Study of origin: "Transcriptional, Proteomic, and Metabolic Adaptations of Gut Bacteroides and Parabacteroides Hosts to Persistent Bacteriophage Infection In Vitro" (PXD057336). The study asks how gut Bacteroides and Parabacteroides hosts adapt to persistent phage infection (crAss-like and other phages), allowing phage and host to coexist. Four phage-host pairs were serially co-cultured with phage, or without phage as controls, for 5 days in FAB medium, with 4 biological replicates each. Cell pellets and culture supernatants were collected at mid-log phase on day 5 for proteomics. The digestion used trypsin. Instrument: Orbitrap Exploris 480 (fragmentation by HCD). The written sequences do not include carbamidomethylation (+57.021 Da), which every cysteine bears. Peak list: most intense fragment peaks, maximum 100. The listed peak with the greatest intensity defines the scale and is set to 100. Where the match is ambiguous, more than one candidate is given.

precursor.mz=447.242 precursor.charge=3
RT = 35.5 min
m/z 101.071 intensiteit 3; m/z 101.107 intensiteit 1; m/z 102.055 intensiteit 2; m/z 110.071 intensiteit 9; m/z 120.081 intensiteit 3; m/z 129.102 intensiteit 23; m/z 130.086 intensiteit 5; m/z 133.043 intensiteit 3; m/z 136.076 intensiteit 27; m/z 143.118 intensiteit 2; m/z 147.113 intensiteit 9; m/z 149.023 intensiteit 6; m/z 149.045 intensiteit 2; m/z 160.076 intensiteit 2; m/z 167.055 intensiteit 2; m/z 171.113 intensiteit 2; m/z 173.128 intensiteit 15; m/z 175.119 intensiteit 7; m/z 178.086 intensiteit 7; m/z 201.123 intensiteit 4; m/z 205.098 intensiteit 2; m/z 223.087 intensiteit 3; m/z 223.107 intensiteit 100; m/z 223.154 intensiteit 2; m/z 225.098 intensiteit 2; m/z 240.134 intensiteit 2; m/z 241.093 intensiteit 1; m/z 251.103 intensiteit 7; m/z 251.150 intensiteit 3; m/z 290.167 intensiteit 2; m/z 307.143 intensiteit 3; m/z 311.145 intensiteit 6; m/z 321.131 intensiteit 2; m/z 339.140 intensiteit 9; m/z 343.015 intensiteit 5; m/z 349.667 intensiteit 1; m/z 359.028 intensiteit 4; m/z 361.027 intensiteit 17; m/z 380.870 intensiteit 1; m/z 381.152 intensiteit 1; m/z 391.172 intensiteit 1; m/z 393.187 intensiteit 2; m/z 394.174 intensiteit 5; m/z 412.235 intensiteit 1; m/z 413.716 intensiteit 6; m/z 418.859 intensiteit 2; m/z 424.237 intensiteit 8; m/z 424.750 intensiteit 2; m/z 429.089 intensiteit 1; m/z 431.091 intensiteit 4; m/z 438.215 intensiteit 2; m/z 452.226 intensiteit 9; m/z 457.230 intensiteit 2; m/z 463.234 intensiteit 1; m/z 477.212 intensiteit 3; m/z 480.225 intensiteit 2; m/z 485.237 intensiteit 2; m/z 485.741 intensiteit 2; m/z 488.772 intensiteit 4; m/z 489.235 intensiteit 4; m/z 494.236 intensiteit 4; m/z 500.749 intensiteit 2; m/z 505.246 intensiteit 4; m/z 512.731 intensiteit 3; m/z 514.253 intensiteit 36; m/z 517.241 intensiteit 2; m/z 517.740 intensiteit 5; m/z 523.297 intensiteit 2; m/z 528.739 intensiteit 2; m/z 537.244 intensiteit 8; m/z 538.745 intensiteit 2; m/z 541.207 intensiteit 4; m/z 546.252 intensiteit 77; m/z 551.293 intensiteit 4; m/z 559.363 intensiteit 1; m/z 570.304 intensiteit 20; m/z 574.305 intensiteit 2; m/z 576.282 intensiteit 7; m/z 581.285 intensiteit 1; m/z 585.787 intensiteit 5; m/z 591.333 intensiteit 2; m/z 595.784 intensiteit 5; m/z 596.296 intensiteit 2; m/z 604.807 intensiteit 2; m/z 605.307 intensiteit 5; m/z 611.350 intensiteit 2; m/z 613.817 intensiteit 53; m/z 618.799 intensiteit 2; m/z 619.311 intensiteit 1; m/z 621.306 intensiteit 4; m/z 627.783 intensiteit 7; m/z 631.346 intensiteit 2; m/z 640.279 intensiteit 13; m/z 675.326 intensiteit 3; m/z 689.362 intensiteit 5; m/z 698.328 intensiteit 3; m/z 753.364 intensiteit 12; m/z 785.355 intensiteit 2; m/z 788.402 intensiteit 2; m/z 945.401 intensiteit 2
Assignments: immonium Q at 101.071 | immonium K at 101.107 | immonium E at 102.055 | immonium Y at 136.076 | a2 at 173.128 | y1 at 175.119 | b2 at 201.123 | y7^2+ at 488.772 | b8^2+ at 505.246 | y8^2+ at 570.304 | y4-NH3 at 574.305 | y4 at 591.333 | y9-H2O^2+ at 604.807 | y9-NH3^2+ at 605.307 | y9^2+ at 613.817
Candidates:
1. ISYEQKPYRR - 0.99
Mods: none | Theoretical neutral mass: 1338.7044 Da | Intensity explained: 22% | Cleavages seen: 6 of 9 | Neutral mass: 1338.704 Da | Stretches of unproven order: E4-K6, P7-Y8
Likely co-fragmented peptide: SYGGSHIVM[Oxidation]SCK (3+, m/z 447.87): y1 at 147.113 | b2 at 251.103 | y2 at 307.143 | y3 at 394.174 | y4 at 541.207 | y5 at 640.279 | y6 at 753.364